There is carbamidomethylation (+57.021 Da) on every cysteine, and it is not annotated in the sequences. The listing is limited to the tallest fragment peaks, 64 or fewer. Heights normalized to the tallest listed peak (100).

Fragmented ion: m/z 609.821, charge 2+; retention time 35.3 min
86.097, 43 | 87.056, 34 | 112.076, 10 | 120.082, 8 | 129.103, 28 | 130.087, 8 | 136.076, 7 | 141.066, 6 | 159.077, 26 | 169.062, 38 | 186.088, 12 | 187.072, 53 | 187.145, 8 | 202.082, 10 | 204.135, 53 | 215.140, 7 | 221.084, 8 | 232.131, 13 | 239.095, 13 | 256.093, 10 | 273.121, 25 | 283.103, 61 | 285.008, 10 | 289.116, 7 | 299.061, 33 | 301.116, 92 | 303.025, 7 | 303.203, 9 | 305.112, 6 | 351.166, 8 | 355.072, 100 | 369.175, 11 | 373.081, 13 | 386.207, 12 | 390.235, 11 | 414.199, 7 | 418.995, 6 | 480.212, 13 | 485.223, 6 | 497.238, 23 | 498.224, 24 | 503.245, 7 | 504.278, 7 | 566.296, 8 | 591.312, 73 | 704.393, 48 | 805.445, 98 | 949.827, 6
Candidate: (fo)-SANITISNSVGK (likely, 80%); alternatively S(fo)ANITISNSVGK (unlikely, 5%)
Peak annotations, taking the likeliest candidate:
86.097, 43 = imm L/I | 87.056, 34 = imm N | 112.076, 10 = none | 120.082, 8 = none | 129.103, 28 = y(1)-H2O+ | 130.087, 8 = y(1)-NH3+ | 136.076, 7 = none | 141.066, 6 = none | 159.077, 26 = a(2)+ | 169.062, 38 = b(2)-H2O+ | 186.088, 12 = internal-AN | 187.072, 53 = b(2)+ | 187.145, 8 = internal-IT-CO | 202.082, 10 = internal-SN | 204.135, 53 = y(2)+ | 215.140, 7 = internal-IT | 221.084, 8 = none | 232.131, 13 = none | 239.095, 13 = none | 256.093, 10 = none | 273.121, 25 = a(3)+ | 283.103, 61 = b(3)-H2O+ | 285.008, 10 = none | 289.116, 7 = internal-SNS | 299.061, 33 = none | 301.116, 92 = b(3)+ | 303.025, 7 = none | 303.203, 9 = y(3)+ | 305.112, 6 = none | 351.166, 8 = none | 355.072, 100 = none | 369.175, 11 = none | 373.081, 13 = none | 386.207, 12 = a(4)+ | 390.235, 11 = y(4)+ | 414.199, 7 = b(4)+ | 418.995, 6 = none | 480.212, 13 = none | 485.223, 6 = none | 497.238, 23 = b(5)-H2O+ | 498.224, 24 = b(5)-NH3+ | 503.245, 7 = none | 504.278, 7 = y(5)+ | 566.296, 8 = none | 591.312, 73 = y(6)+ | 704.393, 48 = y(7)+ | 805.445, 98 = y(8)+ | 949.827, 6 = none

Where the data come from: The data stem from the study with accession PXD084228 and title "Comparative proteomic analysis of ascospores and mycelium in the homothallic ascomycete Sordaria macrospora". The specimen is from Sordaria macrospora. Mycelium (liquid SWG, 4 days) or ascospores (solid SWG, 9-12 days) ground in liquid nitrogen, lysed; 12% SDS-PAGE lanes cut into 6 slices, in-gel digestion, C18 STAGE tips; nanoLC C18 on Q Exactive HF, data-dependent top-10 HCD. Conditions of this sample: genotype: wild type; medium: SWG medium. Proteins were digested with trypsin. The fragmentation method was HCD, and the measurements were made on Q Exactive HF.